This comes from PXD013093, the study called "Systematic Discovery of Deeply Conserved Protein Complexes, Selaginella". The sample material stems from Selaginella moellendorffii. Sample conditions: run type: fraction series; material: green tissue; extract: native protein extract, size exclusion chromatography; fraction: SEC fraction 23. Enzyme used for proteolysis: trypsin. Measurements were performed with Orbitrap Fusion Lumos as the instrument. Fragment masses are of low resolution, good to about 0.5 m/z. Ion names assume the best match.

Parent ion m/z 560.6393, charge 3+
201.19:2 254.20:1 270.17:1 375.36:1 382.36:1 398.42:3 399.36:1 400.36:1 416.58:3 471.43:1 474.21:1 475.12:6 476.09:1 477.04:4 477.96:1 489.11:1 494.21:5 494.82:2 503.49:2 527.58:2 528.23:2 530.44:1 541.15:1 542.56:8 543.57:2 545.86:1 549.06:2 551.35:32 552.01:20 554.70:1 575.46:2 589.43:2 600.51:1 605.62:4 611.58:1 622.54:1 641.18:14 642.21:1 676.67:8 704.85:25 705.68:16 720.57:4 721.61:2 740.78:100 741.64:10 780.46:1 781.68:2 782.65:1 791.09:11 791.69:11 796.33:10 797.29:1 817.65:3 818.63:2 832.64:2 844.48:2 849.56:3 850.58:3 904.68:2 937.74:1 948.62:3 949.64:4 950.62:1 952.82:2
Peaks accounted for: y14^2 = 740.78, y13^2 = 704.85, y11^2 = 641.18, y15^2 = 791.09, y12^2 = 676.67, y14^3 = 494.21, y8^2 = 477.04, y10^2 = 605.62, b2 = 201.19
Best match: VTAGAAEKPMITVTYK
Probability correct: 99%
Modifications: none
Explained intensity: 47%
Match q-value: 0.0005
Taxon: Selaginella moellendorffii
Observed mass: 1678.896 Da
Residues the ladder does not order: E7-K8, P9-K16